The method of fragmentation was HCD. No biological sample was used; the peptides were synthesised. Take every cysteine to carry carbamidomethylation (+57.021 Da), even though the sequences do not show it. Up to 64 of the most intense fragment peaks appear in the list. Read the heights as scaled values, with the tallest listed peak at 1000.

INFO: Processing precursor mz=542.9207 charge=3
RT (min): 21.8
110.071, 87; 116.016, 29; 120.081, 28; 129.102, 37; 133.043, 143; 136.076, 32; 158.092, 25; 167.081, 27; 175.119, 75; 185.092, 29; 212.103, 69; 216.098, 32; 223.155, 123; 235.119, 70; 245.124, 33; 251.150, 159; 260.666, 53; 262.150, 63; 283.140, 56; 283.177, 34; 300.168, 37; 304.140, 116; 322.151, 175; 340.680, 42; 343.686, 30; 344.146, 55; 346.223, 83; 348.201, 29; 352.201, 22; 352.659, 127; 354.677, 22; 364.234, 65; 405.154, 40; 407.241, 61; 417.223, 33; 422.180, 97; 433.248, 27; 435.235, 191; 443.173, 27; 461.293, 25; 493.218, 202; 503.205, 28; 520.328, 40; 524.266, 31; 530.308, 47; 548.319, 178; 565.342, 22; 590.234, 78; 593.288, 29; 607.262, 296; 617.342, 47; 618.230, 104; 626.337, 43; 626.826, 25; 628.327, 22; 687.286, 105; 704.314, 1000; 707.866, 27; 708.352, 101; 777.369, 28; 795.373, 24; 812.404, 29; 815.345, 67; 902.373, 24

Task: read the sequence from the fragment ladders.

Precursor neutral mass is 1625.740 Da (m/z 542.9207, charge state 3+).

y series, C-terminal residue first, counted from water plus a proton (19.018):
y1 175.119: +156.101 = R
y2 262.150: +87.031 = S
y3 422.180: +160.030 = C(+57.02)
y4 493.218: +71.038 = A
y5 607.262: +114.044 = N
y6 704.314: +97.052 = P
From the last y ion to the whole peptide (MH+): 922.43 = residues not identified by this step

The b-ion series, read from the N-terminus, with a start of 1.007 (one proton):
b2 185.092: +184.085 = maybe P + S; order not shown
b3 322.151: +137.059 = H
b4 435.235: +113.084 = L/I
b5 548.319: +113.084 = L/I
b6 708.352: +160.033 = C(+57.02)

From b 708.352, y 704.314 and the neutral mass: 215.09 = maybe N + T, or Q + S; order not shown

From these steps alone: (184.085 Da)HLLC(215.09 Da)PNACSR. L = Leu or Ile.

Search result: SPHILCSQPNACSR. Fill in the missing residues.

SP weighs 184.085, for the gap of 184.085.
SQ weighs 215.091, for the gap of 215.09.
The peptide's calculated mass is 1625.740 Da.

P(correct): 99%
Peak identities:
175.119 → y1 +R
262.150 → y2 +S
422.180 → y3 +C
493.218 → y4 +A
607.262 → y5 +N
704.314 → y6 +P
352.659 → y6^2
185.092 → b2 +SP
322.151 → b3 +H
435.235 → b4 +I
548.319 → b5 +L
708.352 → b6 +C
354.677 → b6^2
158.092 → y1-17
245.124 → y2-17
405.154 → y3-17
590.234 → y5-17
687.286 → y6-17
344.146 → y6-17^2
815.345 → y7-17
902.373 → y8-17
167.081 → b2-18
417.223 → b4-18
530.308 → b5-18
777.369 → b7-18
407.241 → a4
212.103 → int PN
216.098 → int SQ
223.155 → int HI-28
235.119 → int PH
251.150 → int HI
283.140 → int PNA
348.201 → int PHI
364.234 → int HIL
443.173 → int PNAC
524.266 → int HILC
110.071 → imm H
133.043 → imm C(cam)